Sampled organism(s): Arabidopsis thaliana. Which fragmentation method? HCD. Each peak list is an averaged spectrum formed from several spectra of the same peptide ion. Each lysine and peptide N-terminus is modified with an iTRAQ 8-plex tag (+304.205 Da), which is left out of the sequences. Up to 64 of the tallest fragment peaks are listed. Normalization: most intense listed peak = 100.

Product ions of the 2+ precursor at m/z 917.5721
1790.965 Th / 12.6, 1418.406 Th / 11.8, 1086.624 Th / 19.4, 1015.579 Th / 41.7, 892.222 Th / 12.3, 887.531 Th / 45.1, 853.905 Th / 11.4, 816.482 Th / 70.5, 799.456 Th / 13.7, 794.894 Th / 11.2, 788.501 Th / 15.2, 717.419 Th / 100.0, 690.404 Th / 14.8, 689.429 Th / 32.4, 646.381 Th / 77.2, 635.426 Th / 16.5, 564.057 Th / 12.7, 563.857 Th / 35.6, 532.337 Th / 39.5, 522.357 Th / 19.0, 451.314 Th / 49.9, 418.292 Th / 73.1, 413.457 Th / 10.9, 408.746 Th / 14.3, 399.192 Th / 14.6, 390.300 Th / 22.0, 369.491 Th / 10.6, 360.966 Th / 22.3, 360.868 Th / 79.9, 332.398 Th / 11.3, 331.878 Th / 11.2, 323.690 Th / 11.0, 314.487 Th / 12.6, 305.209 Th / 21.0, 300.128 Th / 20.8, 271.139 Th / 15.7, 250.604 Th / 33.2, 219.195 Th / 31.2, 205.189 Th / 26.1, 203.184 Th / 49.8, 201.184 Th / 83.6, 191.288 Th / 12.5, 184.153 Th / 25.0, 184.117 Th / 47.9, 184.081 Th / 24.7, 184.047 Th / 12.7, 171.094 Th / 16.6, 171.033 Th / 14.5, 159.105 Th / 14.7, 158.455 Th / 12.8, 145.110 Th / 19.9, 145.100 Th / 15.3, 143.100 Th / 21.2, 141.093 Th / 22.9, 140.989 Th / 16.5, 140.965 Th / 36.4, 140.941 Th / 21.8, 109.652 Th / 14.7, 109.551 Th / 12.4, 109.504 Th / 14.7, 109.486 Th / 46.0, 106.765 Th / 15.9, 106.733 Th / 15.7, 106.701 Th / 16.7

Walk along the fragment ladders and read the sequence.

The 2+ precursor ion, m/z 917.5721, has neutral mass 1833.130 Da.

The y ladder begins at 19.018 (water plus a proton) and is read from the C-terminus:
y1 451.314: +432.296 = K(+304.21)
y2 522.357: +71.043 = A
y3 635.426: +113.069 = L/I
Between the last y ion and the whole peptide (MH+): 1198.71 = an unassigned stretch

Start at 1.007 (a proton) and follow the b series from the N-terminus:
b1 418.292: +417.285 = L/I with the terminal +304.21
b2 532.337: +114.045 = N
b3 646.381: +114.044 = N
b4 717.419: +71.038 = A
b5 816.482: +99.063 = V
b6 887.531: +71.049 = A
b7 1015.579: +128.048 = Q
b8 1086.624: +71.045 = A

Given the precursor mass, the b ion at 1086.624 and the y ion at 635.426 break bonds that are 113.09 apart: L/I

Peptide matched to the spectrum: INNAVAQALLAK, computed mass 1833.130 Da. The ladders do not distinguish L from I.

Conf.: confident, 99%
Labelled peaks:
  271.139 int. AQA
  300.128 int. NNA
  305.209 whole tag
  390.300 a1
  399.192 int. NNAV
  418.292 b1
  451.314 y1
  522.357 y2
  532.337 b2
  635.426 y3
  646.381 b3
  689.429 a4
  717.419 b4
  788.501 a5
  799.456 b5-NH3
  816.482 b5
  887.531 b6
  1015.579 b7
  1086.624 b8